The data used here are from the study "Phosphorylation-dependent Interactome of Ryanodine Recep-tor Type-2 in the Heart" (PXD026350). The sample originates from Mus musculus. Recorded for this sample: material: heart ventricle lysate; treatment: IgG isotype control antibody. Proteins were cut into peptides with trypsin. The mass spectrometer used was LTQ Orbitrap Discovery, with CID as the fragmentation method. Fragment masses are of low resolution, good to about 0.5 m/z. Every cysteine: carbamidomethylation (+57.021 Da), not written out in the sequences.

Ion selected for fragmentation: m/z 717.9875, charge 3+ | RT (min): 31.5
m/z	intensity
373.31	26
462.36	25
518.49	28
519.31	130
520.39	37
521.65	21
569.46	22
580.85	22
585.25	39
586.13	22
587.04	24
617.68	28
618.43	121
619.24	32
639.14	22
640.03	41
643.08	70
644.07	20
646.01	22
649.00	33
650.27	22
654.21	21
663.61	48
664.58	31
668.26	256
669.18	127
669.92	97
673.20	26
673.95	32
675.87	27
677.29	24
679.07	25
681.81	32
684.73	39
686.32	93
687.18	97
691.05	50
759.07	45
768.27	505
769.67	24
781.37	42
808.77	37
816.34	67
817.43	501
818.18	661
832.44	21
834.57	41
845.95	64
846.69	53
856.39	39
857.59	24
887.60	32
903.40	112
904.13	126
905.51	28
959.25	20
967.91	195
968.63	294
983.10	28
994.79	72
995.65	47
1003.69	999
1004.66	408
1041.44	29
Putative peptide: HQGVM(+15.99)VGMGQKDSYVGDEAQ
ID confidence: 0.95
Chemical formula: C88H138N26O33S2
Monoisotopic mass: 2150.9361 Da
Bond coverage: 11 of 19
Fragment annotation:
mz,ion
462.36,y4
519.31,y5
520.39,y5 13C
569.46,b5
618.43,y6
619.24,y6 13C
649.00,y12 2+
668.26,b6
669.18,b6 13C
686.32,b13 2+
768.27,b14 2+
781.37,y7
817.43,b15 2+
856.39,b8
857.59,b8 13C
903.40,b17 2+
967.91,b18 2+
1003.69,b19 2+
1041.44,b10